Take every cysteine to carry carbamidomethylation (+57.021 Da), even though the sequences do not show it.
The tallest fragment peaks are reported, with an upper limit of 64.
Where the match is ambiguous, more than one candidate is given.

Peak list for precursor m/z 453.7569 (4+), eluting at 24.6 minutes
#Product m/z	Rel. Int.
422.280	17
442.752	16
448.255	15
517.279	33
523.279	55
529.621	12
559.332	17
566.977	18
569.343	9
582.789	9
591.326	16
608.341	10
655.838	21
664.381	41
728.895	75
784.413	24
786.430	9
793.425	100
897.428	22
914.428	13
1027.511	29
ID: IIEEIRQEELHFKK [strong, 90%]
Modifications: none; Formula: C82H134N22O24; Monoisotopic mass: 1810.9941 Da; Bond coverage: 6 of 13
Marked peaks: [(422.280, "y(3)"), (559.332, "y(4)"), (566.977, "y(13)+++"), (664.381, "y(10)++"), (728.895, "y(11)++"), (784.413, "y(12)-H2O++"), (793.425, "y(12)++")]

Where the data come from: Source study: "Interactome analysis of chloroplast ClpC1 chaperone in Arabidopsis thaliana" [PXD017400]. Sample from Arabidopsis thaliana. Conditions of this sample: material: rosette leaf, StrepTactin affinity eluate. Proteolysis was carried out with trypsin. Acquisition instrument: Q Exactive.